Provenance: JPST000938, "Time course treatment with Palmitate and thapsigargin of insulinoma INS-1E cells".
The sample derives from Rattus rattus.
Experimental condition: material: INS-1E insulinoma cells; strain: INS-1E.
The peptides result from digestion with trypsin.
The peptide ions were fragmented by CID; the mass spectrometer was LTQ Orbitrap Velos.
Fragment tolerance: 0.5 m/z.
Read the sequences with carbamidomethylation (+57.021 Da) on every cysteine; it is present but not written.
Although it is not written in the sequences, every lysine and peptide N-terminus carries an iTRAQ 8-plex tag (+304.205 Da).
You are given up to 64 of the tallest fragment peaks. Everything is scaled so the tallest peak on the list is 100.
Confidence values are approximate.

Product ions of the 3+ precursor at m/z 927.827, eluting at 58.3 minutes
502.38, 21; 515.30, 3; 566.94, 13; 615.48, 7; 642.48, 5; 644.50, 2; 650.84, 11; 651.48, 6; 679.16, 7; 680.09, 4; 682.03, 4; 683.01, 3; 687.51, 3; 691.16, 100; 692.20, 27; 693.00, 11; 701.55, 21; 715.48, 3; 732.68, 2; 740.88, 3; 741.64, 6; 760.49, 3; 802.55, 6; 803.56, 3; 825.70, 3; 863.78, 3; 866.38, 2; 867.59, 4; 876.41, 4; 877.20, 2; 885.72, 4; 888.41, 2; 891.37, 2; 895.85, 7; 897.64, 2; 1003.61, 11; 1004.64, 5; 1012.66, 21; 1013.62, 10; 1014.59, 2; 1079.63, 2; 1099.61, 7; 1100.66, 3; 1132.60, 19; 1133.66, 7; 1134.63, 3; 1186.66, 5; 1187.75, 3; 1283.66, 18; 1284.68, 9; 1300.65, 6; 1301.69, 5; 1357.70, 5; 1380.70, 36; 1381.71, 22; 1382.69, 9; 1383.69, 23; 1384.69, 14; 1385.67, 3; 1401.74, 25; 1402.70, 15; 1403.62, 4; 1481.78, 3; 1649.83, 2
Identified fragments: {"644.50": "y5", "715.48": "y6", "802.55": "y7", "1012.66": "y9", "1099.61": "y10", "1186.66": "y11", "1283.66": "y12", "642.48": "y12^2", "1380.70": "y13", "691.16": "y13^2", "1481.78": "y14", "1649.83": "y16", "825.70": "y16^2", "760.49": "b4", "888.41": "b5", "1003.61": "b6", "502.38": "b6^2", "1132.60": "b7", "566.94": "b7^2", "615.48": "b8^2", "1300.65": "b9", "650.84": "b9^2", "1401.74": "b10", "701.55": "b10^2", "1383.69": "b10-H2O", "876.41": "b14-H2O^2", "803.56": "y7 13C", "1004.64": "b6 13C", "1013.62": "y9 13C", "1100.66": "y10 13C", "1133.66": "b7 13C", "1187.75": "y11 13C", "1284.68": "y12 13C", "1301.69": "b9 13C", "1381.71": "y13 13C", "1402.70": "b10 13C"}
Best match: ARVEQDEPATPPSSPLSAEQLVR
Match confidence: near certain, 99%
Other contenders: -
Calculated monoisotopic mass: 2780.4611 Da
Bond coverage: 14 of 22
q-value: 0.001
Source protein: Uracil-DNA glycosylase (Ung, A0A8J8YLI4)
Protein positions: 168-190